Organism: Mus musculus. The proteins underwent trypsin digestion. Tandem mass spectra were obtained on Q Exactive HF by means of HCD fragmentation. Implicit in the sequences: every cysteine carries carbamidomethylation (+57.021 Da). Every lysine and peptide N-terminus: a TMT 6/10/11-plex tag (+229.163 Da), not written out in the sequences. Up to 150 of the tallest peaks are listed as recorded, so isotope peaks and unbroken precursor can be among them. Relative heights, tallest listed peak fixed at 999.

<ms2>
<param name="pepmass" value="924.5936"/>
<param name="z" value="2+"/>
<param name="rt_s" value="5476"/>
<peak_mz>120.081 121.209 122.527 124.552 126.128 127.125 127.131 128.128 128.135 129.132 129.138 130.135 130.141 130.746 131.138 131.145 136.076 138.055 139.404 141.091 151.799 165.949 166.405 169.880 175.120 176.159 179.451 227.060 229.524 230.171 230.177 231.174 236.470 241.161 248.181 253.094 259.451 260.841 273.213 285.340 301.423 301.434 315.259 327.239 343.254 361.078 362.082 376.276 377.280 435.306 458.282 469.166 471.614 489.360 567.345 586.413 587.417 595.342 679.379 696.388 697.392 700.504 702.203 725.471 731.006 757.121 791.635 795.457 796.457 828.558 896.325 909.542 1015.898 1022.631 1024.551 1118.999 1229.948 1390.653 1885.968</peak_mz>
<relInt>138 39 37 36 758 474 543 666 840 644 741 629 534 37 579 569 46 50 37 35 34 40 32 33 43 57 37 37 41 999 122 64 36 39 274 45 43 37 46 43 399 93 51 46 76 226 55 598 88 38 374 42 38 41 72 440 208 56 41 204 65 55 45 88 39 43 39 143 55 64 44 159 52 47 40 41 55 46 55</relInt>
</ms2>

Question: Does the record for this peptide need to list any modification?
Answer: The answer is no.

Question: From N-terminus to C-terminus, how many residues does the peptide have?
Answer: 13 residues.

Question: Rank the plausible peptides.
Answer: IDHTVLLGALPLK
Chance of being right: 99%
Also possible: none

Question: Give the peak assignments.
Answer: [(126.128, "reporter ion"), (127.125, "reporter ion"), (127.131, "reporter ion"), (128.128, "reporter ion"), (128.135, "reporter ion"), (129.132, "reporter ion"), (129.138, "reporter ion"), (130.135, "reporter ion"), (130.141, "reporter ion"), (131.138, "reporter ion"), (131.145, "reporter ion"), (230.171, "cleaved tag"), (231.174, "cleaved tag isotope"), (315.259, "a1"), (343.254, "b1"), (376.276, "y1"), (377.280, "y1 isotope"), (458.282, "b2"), (489.360, "y2"), (567.345, "a3"), (586.413, "y3"), (587.417, "y3 isotope"), (595.342, "b3"), (696.388, "b4"), (697.392, "b4 isotope"), (795.457, "b5"), (796.457, "b5 isotope")]